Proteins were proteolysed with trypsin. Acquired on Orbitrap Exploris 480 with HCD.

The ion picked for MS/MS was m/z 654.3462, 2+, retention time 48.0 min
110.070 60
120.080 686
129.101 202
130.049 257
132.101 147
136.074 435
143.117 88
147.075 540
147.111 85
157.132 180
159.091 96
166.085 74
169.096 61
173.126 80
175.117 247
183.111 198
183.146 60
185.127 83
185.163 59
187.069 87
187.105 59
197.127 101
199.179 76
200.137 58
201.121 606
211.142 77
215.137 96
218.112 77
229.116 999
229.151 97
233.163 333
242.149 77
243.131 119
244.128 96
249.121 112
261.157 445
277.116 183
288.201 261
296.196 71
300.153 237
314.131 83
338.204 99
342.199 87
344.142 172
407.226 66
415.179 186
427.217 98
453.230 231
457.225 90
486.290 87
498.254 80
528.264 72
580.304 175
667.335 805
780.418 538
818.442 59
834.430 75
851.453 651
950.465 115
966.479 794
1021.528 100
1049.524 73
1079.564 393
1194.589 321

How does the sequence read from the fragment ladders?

Since the precursor at m/z 654.3462 has charge 2+, its neutral mass is 1306.678 Da.

In the y series, reading runs from the C-terminus and begins at water plus a proton (19.018):
y1 175.117: +156.099 = R
y2 288.201: +113.084 = L/I
y4 580.304: +292.103 = a gap that may be E + Y (this step gives no order)
y5 667.335: +87.031 = S
y6 780.418: +113.083 = L/I
y7 851.453: +71.035 = A
y8 966.479: +115.026 = D
y9 1079.564: +113.085 = L/I
y10 1194.589: +115.025 = D
From the end of the y ladder to the whole peptide (MH+): 113.10 = L/I

The b series is read from the N-terminus and starts from a proton (1.007):
b2 229.116: +228.109 = a gap that may be D + L/I, or E + V, or M + P (this step gives no order)
b3 342.199: +113.083 = L/I
b4 457.225: +115.026 = D
b5 528.264: +71.039 = A

So far the sequence reads LDLDALS{292.103}LR, with masses in place of the unread parts. L stands for leucine or isoleucine, which have the same mass.

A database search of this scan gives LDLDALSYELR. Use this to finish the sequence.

292.103 = YE (calculated 292.106)
Its calculated mass is 1306.677 Da, and the precursor gives 1306.678.

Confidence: confident
Annotation: b2 (229.116), y5 (667.335), y8 (966.479), y7 (851.453), a2 (201.121), y6 (780.418), Imm-Y (136.074), y9 (1079.564), y10 (1194.589), y2 (288.201), y1 (175.117), internal LDA (300.153), internal DLDA (415.179), internal AL-CO (157.132), y4 (580.304), internal DLD (344.142), internal EL (243.131), internal EL-CO (215.137), b4 (457.225), b3 (342.199), internal DA (187.069), internal AL (185.127), y7-NH3 (834.430), b5 (528.264)